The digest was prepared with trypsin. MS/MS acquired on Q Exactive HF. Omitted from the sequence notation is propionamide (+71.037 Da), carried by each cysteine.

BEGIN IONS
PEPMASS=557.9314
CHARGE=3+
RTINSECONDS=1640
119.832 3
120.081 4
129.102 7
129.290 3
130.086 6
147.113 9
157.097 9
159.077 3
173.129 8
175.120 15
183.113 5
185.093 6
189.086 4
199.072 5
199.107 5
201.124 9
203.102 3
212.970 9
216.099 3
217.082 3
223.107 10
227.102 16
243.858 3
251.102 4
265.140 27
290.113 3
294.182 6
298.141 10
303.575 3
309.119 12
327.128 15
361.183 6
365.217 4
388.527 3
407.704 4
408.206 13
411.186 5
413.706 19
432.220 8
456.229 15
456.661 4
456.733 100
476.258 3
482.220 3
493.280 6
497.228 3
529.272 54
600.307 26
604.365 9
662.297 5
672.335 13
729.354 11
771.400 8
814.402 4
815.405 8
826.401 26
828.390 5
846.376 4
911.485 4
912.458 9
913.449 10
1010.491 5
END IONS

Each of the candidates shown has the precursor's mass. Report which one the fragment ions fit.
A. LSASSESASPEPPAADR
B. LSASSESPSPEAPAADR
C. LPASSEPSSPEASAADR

LSASSESPSPEAPAADR, choice B. Looking at matched b and y ions, we get 8 for A, 14 for B and 3 for C.

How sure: 99%
Labelled peaks: 173.129: a(2); 175.120: y(1); 183.113: b(2)-H2O; 201.124: b(2); 265.140: y(5)++; 298.141: PEA internal; 361.183: y(3); 411.186: PSPE internal; 413.706: y(8)++; 432.220: y(4); 497.228: y(10)-NH3++; 529.272: y(5); 600.307: y(6); 662.297: b(7); 729.354: y(7); 826.401: y(8); 846.376: b(9); 913.449: y(9); 1010.491: y(10)